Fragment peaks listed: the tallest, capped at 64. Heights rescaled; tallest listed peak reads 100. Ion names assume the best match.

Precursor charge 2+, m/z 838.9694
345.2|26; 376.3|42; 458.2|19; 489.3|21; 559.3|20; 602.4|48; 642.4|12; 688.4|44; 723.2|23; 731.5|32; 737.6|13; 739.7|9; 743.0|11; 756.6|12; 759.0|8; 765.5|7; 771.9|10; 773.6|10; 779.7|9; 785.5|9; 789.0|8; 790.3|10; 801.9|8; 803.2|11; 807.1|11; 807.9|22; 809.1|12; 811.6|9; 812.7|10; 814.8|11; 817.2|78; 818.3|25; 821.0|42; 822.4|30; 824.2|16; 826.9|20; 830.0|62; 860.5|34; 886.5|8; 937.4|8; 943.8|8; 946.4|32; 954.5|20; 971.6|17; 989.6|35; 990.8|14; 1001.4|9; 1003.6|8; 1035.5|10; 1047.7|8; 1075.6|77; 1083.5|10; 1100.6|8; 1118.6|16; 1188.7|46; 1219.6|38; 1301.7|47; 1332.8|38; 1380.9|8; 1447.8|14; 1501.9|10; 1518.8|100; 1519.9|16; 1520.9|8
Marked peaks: 376.3 (y1 +K(tmt)); 489.3 (y2 +L); 602.4 (y3 +L); 731.5 (y4 +E); 860.5 (y5 +E); 989.6 (y6 +E); 1118.6 (y7 +E); 1219.6 (y8 +T); 1332.8 (y9 +L); 345.2 (b1 +(tmt)-D); 458.2 (b2 +L); 559.3 (b3 +T); 688.4 (b4 +E); 946.4 (b6 +EE); 1075.6 (b7 +E); 1188.7 (b8 +L); 1301.7 (b9 +L); 971.6 (y6-H2O); 1100.6 (y7-H2O); 830.0 (parent-H2O(2+)); 990.8 (y6 M+1)
Candidate sequences:
#1 (tmt)-DLTEEEELLK(tmt) 90%
#2 (tmt)-DITEEEELLK(tmt) 10%
Calculated monoisotopic mass: 1675.9286 Da; Mass error: -2.6 ppm; Share of listed intensity explained: 51%; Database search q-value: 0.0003; Measured neutral mass: 1675.924 Da

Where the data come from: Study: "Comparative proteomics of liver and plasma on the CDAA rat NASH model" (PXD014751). organism=Rattus norvegicus. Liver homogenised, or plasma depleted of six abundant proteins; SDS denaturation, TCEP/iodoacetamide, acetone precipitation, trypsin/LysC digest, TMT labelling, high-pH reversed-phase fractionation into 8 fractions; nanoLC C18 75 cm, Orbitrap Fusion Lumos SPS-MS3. Recorded for this sample: strain: Han Wistar (RjHan:WI); time: 12 weeks on diet; diet: CDAA and CSAA animals mixed in one TMT plex. The peptides result from digestion with trypsin. The fragmentation method was CID, and the measurements were made on Orbitrap Fusion Lumos. Low-resolution MS/MS; allow 0.5 m/z on fragment masses.